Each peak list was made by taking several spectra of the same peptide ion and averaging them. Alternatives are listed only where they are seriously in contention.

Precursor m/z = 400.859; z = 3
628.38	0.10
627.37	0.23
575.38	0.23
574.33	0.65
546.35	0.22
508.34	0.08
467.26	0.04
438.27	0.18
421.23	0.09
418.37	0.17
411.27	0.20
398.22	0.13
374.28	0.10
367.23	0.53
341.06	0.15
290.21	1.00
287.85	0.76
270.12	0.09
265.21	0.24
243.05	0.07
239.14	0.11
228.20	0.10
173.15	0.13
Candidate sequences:
1. HWLHMEYGK, 90%
Mods: none
Calculated mass: 1199.5546 Da
Share of listed intensity explained: 45%
Backbone bonds with an ion: 2 of 8
Order not shown by the fragments: H1-H4, M5-E6, Y7-K9
Annotated peaks: 287.85 (b4 2+), 367.23 (y3), 574.33 (b4), 575.38 (b4 isotope), 627.37 (y5), 628.38 (y5 isotope)

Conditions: Sampled organism(s): Zea mays. Spectra were acquired by HCD fragmentation. The fragment scans are low resolution (about ±0.5 m/z).